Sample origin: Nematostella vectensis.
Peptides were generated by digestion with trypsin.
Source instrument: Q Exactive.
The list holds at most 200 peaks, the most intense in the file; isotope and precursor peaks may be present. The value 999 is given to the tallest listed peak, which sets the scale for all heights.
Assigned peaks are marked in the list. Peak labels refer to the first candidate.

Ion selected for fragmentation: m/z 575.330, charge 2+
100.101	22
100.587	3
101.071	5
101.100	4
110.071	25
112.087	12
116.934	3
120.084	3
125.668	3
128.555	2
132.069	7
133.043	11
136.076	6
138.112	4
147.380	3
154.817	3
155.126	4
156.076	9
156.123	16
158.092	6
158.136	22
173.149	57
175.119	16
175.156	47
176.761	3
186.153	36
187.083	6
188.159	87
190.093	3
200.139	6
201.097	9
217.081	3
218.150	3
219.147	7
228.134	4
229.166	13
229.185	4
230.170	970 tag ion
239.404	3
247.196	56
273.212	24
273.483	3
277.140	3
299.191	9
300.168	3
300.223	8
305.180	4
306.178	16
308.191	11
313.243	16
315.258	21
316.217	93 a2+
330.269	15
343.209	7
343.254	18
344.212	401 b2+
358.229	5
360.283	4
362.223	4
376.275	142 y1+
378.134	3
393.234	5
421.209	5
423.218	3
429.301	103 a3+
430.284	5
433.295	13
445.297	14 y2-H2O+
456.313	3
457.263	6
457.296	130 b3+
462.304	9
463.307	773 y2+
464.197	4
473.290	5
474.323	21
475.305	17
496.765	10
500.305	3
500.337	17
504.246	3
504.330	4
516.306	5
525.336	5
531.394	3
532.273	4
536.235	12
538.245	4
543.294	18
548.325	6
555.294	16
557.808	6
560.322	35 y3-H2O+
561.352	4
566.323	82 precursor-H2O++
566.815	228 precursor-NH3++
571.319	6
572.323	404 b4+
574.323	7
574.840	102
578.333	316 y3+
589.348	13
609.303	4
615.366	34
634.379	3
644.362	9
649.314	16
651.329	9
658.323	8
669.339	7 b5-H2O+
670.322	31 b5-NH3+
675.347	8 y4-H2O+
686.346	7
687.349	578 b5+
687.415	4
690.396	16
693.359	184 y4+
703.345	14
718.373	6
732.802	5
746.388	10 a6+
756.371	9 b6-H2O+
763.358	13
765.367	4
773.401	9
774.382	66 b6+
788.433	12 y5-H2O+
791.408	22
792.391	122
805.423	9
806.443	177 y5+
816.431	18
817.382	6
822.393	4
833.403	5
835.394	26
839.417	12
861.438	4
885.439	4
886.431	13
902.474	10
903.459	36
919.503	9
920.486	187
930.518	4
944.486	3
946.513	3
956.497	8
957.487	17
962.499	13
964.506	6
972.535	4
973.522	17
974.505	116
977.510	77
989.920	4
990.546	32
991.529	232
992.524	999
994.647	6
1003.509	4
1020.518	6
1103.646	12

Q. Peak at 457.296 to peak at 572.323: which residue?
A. Gap 115.027: aspartate (D), residue mass 115.027.

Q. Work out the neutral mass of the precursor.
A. 1148.645 Da, from (m/z − 1.00728) × 2.

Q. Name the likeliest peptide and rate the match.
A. [TMT6plex]-GGLDN[Deamidated]SK[TMT6plex]
Probability correct: 99%
Other possibilities: n/a

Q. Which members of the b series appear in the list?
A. b2, b3, b4, b5 and b6.

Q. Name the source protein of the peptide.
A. SAM-dependent MTase RsmB/NOP-type domain-containing protein (NEMVEDRAFT_v1g194470, A7SXC0), residues 304 to 310.

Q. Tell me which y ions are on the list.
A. y1, y2, y3, y4 and y5.